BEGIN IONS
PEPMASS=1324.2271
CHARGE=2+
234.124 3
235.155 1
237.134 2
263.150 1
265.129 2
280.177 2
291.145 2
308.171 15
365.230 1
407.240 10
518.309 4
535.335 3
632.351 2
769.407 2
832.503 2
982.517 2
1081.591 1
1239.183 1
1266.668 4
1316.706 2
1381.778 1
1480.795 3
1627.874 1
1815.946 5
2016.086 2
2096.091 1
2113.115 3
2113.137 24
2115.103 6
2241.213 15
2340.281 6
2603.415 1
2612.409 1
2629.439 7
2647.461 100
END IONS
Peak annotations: 518.309 y4, 632.351 y5 +N, 769.407 y6 +H, 982.517 y8 +NV, 1081.591 y9 +V, 1266.668 y11 +GQ, 1480.795 y13 +TL, 1627.874 y14 +F, 1815.946 y16 +ST, 2113.115 y19 +PSI, 2241.213 y20 +K, 2340.281 y21 +V, 1239.183 y22++ +H, 308.171 b2 +[+57.0215]-LH, 407.240 b3 +V, 535.335 b4 +K, 832.503 b7 +PSI, 1381.778 b12, 2016.086 b18, 2096.091 y19-NH3, 280.177 a2, 365.230 internal-HVK
Candidates, best first:
  [+57.0215]-LHVKPSISTFTLGQVNVHNPFVR: medium
  LH[+57.0215]VKPSISTFTLGQVNVHNPFVR: very low
Organism: Nematostella vectensis | Neutral mass: 2646.440 Da

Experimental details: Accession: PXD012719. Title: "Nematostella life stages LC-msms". organism=Nematostella vectensis. Digest: trypsin. The peptides were measured on Q Exactive. These are deconvoluted peaks, so an ion of higher charge, the precursor included, can appear at its 1+ m/z.